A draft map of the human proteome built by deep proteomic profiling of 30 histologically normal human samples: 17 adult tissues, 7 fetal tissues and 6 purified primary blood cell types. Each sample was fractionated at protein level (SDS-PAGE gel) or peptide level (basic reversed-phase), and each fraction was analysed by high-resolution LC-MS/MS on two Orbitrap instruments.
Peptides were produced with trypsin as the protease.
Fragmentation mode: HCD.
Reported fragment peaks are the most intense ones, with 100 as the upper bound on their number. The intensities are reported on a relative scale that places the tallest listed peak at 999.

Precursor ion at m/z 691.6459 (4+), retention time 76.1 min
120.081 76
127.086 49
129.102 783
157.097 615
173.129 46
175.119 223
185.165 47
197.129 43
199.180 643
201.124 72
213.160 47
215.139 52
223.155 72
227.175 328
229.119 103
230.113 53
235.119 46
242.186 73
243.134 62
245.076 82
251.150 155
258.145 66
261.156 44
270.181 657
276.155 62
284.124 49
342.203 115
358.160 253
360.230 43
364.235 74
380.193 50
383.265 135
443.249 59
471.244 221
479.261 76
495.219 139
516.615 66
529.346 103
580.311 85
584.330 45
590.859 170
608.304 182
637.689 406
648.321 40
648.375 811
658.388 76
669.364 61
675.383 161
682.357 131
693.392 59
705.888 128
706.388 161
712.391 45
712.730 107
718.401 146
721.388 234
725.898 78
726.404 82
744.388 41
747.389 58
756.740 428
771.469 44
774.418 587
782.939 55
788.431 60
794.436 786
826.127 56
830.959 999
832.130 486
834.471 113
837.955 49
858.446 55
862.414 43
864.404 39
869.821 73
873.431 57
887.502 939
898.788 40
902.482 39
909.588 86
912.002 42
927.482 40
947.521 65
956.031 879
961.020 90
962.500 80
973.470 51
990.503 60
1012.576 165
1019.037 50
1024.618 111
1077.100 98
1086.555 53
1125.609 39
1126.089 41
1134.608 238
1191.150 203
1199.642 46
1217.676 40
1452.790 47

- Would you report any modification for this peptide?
  Yes, the following: carbamylation on the N-terminus.

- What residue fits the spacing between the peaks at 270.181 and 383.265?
  gap=113.084; residue=leucine or isoleucine (L/I); residue mass=113.084

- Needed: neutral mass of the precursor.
  With 1.00728 as the proton mass, (m/z − 1.00728) × 4 = 2762.554 Da.

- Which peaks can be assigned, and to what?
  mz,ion
175.119,y1 +R
529.346,y5
658.388,y6 +E
771.469,y7 +L
1024.618,y10 +GPV
590.859,y11 2+ +R
648.375,y12 2+ +D
705.888,y13 2+ +D
774.418,y14 2+ +H
516.615,y14 3+
830.959,y15 2+ +L
887.502,y16 2+ +L
956.031,y17 2+ +H
637.689,y17 3+
1012.576,y18 2+ +I
675.383,y18 3+
1077.100,y19 2+ +E
718.401,y19 3+
1134.608,y20 2+ +D
756.740,y20 3+
1191.150,y21 2+ +L
794.436,y21 3+
832.130,y22 3+ +I
869.821,y23 3+ +I
157.097,b1 +(carb)-L
270.181,b2 +I
383.265,b3 +I
947.521,b16 2+
1125.609,y20-H2O 2+
1126.089,y20-NH3 2+
129.102,a1
242.186,a2
185.165,VL-CO internal
197.129,PV internal
199.180,II-CO internal
201.124,LD-CO internal
213.160,VL internal
215.139,EI-CO internal
223.155,IH-CO internal
227.175,II internal
229.119,LD internal
243.134,EI internal
245.076,DE internal
251.150,IH internal
342.203,ILD internal
358.160,LDE internal
364.235,IHL internal
380.193,EIH internal
471.244,ILDE internal
479.261,LLHD internal
495.219,DEIH internal
706.388,y13 2+ isotope

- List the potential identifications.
  1. (carb)-LIILDEIHLLHDDRGPVLEALVAR 99%

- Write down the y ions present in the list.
  y1, y5, y6, y7, y10, y11, y12, y13, y14, y15, y16, y17, y18, y19, y20, y21, y22 and y23.

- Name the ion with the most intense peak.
  Ion: y15 2+. m/z: 830.959. Corresponds to the last 15 residues (LHDDRGPVLEALVAR), charge 2+.

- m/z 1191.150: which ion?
  m/z 1191.150 = y21 2+; the last 21 residues (LDEIHLLHDDRGPVLEALVAR), charge 2+.